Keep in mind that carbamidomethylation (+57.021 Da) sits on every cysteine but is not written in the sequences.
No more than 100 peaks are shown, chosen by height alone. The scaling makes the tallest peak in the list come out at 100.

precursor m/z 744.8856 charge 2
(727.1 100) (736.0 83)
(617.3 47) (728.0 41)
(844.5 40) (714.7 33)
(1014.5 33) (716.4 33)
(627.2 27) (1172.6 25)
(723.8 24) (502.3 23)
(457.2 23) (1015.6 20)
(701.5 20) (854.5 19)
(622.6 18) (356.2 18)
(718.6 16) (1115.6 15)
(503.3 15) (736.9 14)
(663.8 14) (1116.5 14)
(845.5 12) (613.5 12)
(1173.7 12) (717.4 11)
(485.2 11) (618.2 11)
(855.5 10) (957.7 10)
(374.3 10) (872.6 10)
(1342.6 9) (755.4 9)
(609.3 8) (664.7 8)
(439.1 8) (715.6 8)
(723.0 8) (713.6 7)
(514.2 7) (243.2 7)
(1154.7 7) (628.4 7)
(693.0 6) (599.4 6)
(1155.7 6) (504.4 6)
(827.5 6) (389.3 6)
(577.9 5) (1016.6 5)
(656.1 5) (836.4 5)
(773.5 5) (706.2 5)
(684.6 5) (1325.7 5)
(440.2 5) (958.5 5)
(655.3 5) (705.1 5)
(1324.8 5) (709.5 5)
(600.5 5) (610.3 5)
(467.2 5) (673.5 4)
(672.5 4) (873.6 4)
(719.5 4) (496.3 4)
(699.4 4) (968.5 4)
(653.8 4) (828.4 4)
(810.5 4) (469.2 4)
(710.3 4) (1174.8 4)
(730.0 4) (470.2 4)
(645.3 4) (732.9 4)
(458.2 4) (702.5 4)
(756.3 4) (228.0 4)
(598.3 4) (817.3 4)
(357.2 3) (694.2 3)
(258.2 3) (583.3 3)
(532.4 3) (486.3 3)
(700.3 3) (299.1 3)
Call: SGTAGTGLQVNENIK (confidence 99%)
Formula: C61H105N19O24
Calculated monoisotopic mass: 1487.7580 Da
Mass error: -0.9 ppm
Backbone bonds with an ion: 11 of 14
Organism: Trypanosoma brucei
What each peak is: 243.2 -> y2-NH3, 299.1 -> b4-H2O, 356.2 -> b5-H2O or y3-H2O, 374.3 -> y3 or b5, 457.2 -> b6-H2O, 458.2 -> b6-H2O iso1, 503.3 -> y4, 504.4 -> y4 iso1, 514.2 -> b7-H2O, 599.4 -> y5-H2O, 613.5 -> y12-H2O^2+, 617.3 -> y5, 618.2 -> y5 iso1, 622.6 -> y12^2+, 627.2 -> b8-H2O, 628.4 -> b8-H2O iso1, 645.3 -> b8, 699.4 -> y6-NH3, 701.5 -> y14^2+, 716.4 -> y6, 717.4 -> y6 iso1, 736.0 -> parent-H2O^2+, 755.4 -> b9-H2O, 773.5 -> b9, 827.5 -> y7-NH3, 828.4 -> y7-NH3 iso1, 844.5 -> y7, 845.5 -> y7 iso1, 854.5 -> b10-H2O, 855.5 -> b10-H2O iso1, 872.6 -> b10, 873.6 -> b10 iso1, 957.7 -> y8, 968.5 -> b11-H2O, 1014.5 -> y9, 1015.6 -> y9 iso1, 1115.6 -> y10, 1154.7 -> y11-H2O, 1172.6 -> y11, 1173.7 -> y11 iso1, 1325.7 -> b14-NH3, 1342.6 -> b14

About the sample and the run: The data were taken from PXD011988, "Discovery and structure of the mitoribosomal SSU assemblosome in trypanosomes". The sample is from Trypanosoma brucei brucei TREU927. Conditions of this sample: strain: TREU927; material: affinity-purified mitoribosomal small subunit assembly intermediate. Digestion: trypsin. Spectra were acquired on LTQ Orbitrap Elite. Fragment masses are of low resolution, good to about 0.5 m/z.